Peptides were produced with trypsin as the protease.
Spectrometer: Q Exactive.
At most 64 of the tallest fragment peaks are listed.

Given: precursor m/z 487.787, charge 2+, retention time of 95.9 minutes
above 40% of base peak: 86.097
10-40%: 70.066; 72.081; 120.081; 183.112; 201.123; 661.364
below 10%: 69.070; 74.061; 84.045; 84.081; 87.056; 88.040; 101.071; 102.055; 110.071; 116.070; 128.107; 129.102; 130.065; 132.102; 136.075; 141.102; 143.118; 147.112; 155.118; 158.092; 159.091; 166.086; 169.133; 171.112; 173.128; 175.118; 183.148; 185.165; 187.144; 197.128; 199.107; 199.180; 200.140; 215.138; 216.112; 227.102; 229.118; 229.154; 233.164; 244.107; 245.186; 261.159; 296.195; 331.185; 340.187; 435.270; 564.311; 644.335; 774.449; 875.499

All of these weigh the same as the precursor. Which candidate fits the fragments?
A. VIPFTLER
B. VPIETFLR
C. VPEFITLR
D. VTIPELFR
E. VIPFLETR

D - VTIPELFR. Number of matched b and y ions: 2 for A, 4 for B, 3 for C, 8 for D and 2 for E.

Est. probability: 99%
Annotated peaks: 175.118 y1; 435.270 y3; 564.311 y4; 661.364 y5; 331.185 y5++; 774.449 y6; 875.499 y7; 201.123 b2; 158.092 y1-NH3; 644.335 y5-NH3; 183.112 b2-H2O; 296.195 b3-H2O; 173.128 a2; 187.144 TI-CO internal; 197.128 TI-H2O internal; 199.107 PE-CO internal; 215.138 TI internal; 227.102 PE internal; 233.164 LF-CO internal; 261.159 LF internal; 340.187 IPE internal; 70.066 P immonium; 72.081 V immonium; 74.061 T immonium; 84.045 E-H2O immonium; 86.097 L/I immonium; 102.055 E immonium; 120.081 F immonium